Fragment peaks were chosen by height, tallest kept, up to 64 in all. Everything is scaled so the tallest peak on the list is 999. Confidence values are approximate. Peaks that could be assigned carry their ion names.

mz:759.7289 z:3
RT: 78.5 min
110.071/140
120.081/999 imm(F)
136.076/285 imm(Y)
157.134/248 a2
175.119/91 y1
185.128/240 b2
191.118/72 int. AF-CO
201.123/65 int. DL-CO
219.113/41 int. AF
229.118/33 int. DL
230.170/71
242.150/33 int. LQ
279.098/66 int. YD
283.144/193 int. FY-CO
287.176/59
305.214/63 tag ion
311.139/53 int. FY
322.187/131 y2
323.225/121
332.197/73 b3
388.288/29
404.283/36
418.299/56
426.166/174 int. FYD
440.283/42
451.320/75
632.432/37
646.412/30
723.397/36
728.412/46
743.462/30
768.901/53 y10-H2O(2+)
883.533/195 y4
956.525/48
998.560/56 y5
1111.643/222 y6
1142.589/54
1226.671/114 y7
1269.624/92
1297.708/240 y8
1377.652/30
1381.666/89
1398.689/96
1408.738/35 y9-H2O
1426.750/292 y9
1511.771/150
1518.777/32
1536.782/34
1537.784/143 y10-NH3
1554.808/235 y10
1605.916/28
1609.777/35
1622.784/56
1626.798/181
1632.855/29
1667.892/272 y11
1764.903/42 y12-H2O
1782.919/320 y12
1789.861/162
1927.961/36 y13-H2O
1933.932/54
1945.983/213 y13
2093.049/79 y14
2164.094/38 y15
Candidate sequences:
#1 LAFYDLQEADLDK(tmtpro)EFR | 99%
Mods: a TMTpro tag on K13 | Monoisotopic mass: 2276.1650 Da | Error: -0.0 ppm | Explained intensity: 73% | Cleavages seen: 14 of 15 | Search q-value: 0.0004 | Protein match: 2-oxoglutarate dehydrogenase-like, mitochondrial (Ogdhl, D3ZQD3) | Location: 159-174 | Taxon: Rattus norvegicus | Neutral mass: 2276.165 Da | Order taken from the database: K13-E14

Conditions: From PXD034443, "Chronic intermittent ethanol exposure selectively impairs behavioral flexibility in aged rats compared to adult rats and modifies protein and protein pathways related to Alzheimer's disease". The sample comes from Rattus norvegicus. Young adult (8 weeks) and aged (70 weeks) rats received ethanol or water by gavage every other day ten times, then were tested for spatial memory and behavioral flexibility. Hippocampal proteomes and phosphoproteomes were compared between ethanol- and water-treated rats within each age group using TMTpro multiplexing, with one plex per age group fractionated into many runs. Conditions of this sample: material: hippocampus; time: young adult (8 weeks old at start); tmt mix: ethanol gavage and water gavage rats; fraction: 17. Protease for the digest: trypsin. The measurements were made on Q Exactive HF.